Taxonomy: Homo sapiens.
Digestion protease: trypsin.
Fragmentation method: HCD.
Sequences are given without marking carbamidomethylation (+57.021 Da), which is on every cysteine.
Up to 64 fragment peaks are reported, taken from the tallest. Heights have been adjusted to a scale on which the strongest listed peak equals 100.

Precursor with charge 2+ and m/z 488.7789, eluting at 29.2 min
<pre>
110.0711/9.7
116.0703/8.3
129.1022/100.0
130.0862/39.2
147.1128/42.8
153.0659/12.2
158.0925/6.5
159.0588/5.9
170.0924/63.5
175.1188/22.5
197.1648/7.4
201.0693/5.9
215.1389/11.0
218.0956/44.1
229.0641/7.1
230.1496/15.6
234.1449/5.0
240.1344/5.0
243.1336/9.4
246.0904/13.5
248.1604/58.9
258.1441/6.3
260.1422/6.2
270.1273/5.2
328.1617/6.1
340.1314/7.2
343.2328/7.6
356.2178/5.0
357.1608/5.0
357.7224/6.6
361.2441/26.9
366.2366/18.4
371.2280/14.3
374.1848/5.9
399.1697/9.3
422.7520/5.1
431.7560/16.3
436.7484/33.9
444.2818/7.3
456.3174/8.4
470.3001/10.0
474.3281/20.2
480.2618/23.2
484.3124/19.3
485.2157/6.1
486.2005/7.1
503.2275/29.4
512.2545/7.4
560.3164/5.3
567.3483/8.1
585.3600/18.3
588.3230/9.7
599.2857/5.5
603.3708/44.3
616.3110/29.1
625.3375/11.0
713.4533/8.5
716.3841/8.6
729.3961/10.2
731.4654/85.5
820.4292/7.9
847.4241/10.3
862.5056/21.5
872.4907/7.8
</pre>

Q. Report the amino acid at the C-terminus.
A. Lysine [K].

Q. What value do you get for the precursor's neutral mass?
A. Subtract 1.00728 from the m/z and multiply the result by 2: 975.543 Da.

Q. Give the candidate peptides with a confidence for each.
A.
  NMKEILTK - very strong

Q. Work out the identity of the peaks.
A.
147.1128 y_1
248.1604 y_2
361.2441 y_3
474.3281 y_4
603.3708 y_5
731.4654 y_6
366.2366 y_6^2
862.5056 y_7
431.7560 y_7^2
246.0904 b_2
374.1848 b_3
503.2275 b_4
616.3110 b_5
729.3961 b_6
129.1022 y_1-18
130.0862 y_1-17
230.1496 y_2-18
343.2328 y_3-18
456.3174 y_4-18
585.3600 y_5-18
713.4533 y_6-18
357.7224 y_6-17^2
422.7520 y_7-18^2
229.0641 b_2-17
357.1608 b_3-17
485.2157 b_4-18
486.2005 b_4-17
599.2857 b_5-17
218.0956 a_2
480.2618 precursor-17^2
215.1389 internal LT
240.1344 internal KE-18
243.1336 internal EI
258.1441 internal KE
260.1422 internal MK
356.2178 internal EIL
371.2280 internal KEI
484.3124 internal KEIL

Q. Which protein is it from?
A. Leucine zipper transcription factor-like protein 1 (LZTFL1, Q9NQ48), residues 273 to 280.